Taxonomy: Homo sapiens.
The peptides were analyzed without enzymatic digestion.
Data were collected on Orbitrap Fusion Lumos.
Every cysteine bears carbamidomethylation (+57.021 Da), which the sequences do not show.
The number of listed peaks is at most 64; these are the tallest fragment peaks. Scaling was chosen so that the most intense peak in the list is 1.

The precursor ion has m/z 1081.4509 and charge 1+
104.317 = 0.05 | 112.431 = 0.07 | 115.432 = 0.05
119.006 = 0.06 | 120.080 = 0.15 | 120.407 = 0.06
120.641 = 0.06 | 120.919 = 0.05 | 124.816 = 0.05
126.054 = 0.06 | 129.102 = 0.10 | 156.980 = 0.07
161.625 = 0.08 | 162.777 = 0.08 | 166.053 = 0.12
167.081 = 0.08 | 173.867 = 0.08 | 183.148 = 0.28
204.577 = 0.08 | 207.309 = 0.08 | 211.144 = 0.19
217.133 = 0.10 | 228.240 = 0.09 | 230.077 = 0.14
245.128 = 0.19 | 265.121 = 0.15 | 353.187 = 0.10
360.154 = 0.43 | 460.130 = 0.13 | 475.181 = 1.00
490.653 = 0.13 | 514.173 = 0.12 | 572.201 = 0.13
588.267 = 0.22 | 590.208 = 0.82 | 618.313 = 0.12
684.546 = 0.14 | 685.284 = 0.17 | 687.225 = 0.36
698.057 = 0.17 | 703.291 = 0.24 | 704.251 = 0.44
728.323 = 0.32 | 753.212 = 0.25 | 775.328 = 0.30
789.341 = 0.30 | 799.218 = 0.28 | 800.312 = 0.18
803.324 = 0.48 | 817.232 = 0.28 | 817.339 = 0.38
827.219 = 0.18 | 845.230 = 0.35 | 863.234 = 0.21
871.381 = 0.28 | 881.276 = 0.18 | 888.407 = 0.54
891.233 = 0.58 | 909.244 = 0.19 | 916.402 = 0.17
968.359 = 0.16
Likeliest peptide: LPFDDDNVM[Oxidation]
Confidence: firm
Modifications: oxidation on M9
Elemental formula: C46H68N10O18S
Error: +0.2 ppm
Cleavages seen: 6 of 8
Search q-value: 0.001
Source protein: Maternal embryonic leucine zipper kinase (MELK, Q14680)
Position in protein: 207-215
Observed mass: 1080.444 Da
Order not fixed by the main ion series: F3-D5
Fragment ions:
ion	m/z
y1	166.053
y2	265.121
y8	968.359
b2	211.144
b5	588.267
b6	703.291
b7	817.339
b8	916.402
b6-H2O	685.284
b7-NH3	800.312
a2	183.148
a7	789.341
a8	888.407
imm. F	120.080